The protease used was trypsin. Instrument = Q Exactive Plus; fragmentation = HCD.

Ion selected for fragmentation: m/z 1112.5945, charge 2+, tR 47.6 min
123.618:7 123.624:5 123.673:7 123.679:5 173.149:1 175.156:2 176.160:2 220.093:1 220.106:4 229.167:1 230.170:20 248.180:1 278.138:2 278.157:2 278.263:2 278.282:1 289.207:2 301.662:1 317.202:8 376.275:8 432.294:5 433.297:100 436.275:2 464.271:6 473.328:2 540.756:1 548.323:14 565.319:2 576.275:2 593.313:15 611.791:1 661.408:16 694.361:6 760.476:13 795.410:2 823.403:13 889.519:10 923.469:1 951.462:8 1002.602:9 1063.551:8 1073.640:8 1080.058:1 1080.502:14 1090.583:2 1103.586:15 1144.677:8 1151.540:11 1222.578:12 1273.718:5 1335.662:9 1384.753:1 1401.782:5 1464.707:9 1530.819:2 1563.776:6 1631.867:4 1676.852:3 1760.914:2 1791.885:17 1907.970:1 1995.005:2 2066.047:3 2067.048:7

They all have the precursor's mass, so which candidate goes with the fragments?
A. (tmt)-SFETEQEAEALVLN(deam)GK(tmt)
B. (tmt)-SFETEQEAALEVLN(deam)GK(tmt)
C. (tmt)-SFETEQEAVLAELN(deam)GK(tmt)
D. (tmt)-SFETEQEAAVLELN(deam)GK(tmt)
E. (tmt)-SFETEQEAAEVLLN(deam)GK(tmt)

Final answer: B, (tmt)-SFETEQEAALEVLN(deam)GK(tmt). Matching b and y ions: 25 for A, 29 for B, 23 for C, 25 for D and 25 for E.

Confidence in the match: firm
Annotation:
tag ion 230.170
a1 289.207
b1 317.202
y1 376.275
y2 433.297
a2 436.275
b2 464.271
y3 548.323
a3 565.319
b3 593.313
y4 661.408
b4 694.361
y5 760.476
a5 795.410
b5 823.403
y6 889.519
a6 923.469
b6 951.462
y7 1002.602
y8 1073.640
b7 1080.502
p-H2O++ 1103.586
y9 1144.677
b8 1151.540
b9 1222.578
y10 1273.718
b10 1335.662
y11-NH3 1384.753
y11 1401.782
b11 1464.707
y12 1530.819
b12 1563.776
y13 1631.867
b13 1676.852
y14 1760.914
b14 1791.885
y15 1907.970